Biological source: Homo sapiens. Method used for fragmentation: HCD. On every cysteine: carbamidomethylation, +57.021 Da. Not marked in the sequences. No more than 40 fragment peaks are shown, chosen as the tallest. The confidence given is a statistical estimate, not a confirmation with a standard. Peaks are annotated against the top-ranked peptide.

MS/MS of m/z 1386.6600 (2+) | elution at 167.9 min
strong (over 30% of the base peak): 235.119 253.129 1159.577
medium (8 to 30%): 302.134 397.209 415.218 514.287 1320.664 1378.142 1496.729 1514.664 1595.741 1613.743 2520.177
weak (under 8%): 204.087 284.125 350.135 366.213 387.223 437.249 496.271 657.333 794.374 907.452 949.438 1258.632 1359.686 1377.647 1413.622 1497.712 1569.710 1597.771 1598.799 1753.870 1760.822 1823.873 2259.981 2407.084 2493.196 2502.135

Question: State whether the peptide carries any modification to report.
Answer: Yes, report acetylation on the N-terminus.

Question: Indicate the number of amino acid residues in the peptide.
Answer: 26 residues long.

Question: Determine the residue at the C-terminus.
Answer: Histidine, symbol H.

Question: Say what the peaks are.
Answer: 253.129 y(2) +PH, 366.213 y(3) +L, 437.249 y(4) +A, 657.333 y(6) +GY, 949.438 y(8) +YE, 1159.577 y(10) +PI, 1258.632 y(11) +V, 1359.686 y(12) +T, 1496.729 y(13) +H, 1597.771 y(14) +T, 1753.870 y(16) +GV, 302.134 b(3) +[+42.0106]-TTG, 415.218 b(4) +I, 514.287 b(5) +V, 1413.622 b(14), 1514.664 b(15) +T, 1613.743 b(16) +V, 1823.873 b(18) +PI, 2407.084 b(23), 2520.177 b(24) +L, 235.119 y(2)-H2O, 284.125 b(3)-H2O, 397.209 b(4)-H2O, 496.271 b(5)-H2O, 1595.741 b(16)-H2O, 2502.135 b(24)-H2O, 387.223 a(4), 1377.647 p-H2O(2+), 1378.142 p-NH3(2+), 350.135 internal YEG

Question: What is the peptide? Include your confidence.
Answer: [+42.0106]-TTGIVMDSGDGVTHTVPIYEGYALPH (0.99)